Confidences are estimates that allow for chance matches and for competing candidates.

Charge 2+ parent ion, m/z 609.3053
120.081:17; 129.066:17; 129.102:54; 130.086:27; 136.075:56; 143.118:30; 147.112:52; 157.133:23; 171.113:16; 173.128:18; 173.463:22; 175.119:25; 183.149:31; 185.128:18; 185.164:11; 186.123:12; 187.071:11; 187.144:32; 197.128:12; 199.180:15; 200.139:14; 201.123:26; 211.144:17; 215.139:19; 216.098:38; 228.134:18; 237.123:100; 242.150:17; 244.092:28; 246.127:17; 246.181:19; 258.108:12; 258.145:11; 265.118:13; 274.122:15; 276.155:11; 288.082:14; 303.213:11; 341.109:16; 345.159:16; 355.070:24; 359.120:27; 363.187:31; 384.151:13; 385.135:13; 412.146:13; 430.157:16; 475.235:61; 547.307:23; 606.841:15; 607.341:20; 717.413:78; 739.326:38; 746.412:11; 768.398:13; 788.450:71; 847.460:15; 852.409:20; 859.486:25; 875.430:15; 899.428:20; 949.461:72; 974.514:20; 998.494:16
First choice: AGDDAAGLALSEK (about even); alternatively AGDDAAGLAISEK (about even)
Precursor neutral mass: 1216.596 Da
Annotation (first sequence):
120.081:17 ?; 129.066:17 b2; 129.102:54 y1-H2O; 130.086:27 y1-NH3; 136.075:56 ?; 143.118:30 ?; 147.112:52 y1; 157.133:23 ?; 171.113:16 ?; 173.128:18 ?; 173.463:22 ?; 175.119:25 ?; 183.149:31 ?; 185.128:18 ?; 185.164:11 ?; 186.123:12 ?; 187.071:11 ?; 187.144:32 ?; 197.128:12 ?; 199.180:15 ?; 200.139:14 ?; 201.123:26 ?; 211.144:17 ?; 215.139:19 ?; 216.098:38 a3; 228.134:18 ?; 237.123:100 ?; 242.150:17 int AGL; 244.092:28 b3; 246.127:17 ?; 246.181:19 ?; 258.108:12 int DAA; 258.145:11 y2-H2O; 265.118:13 ?; 274.122:15 ?; 276.155:11 y2; 288.082:14 int GDD; 303.213:11 ?; 341.109:16 b4-H2O; 345.159:16 ?; 355.070:24 ?; 359.120:27 b4; 363.187:31 y3; 384.151:13 ?; 385.135:13 ?; 412.146:13 b5-H2O; 430.157:16 b5; 475.235:61 ?; 547.307:23 y5; 606.841:15 ?; 607.341:20 ?; 717.413:78 y7; 739.326:38 ?; 746.412:11 ?; 768.398:13 ?; 788.450:71 y8; 847.460:15 ?; 852.409:20 ?; 859.486:25 y9; 875.430:15 ?; 899.428:20 ?; 949.461:72 ?; 974.514:20 y10; 998.494:16 ?

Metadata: Proteins were proteolysed with trypsin. Peptides were fragmented with HCD and the spectra were recorded on Orbitrap Fusion.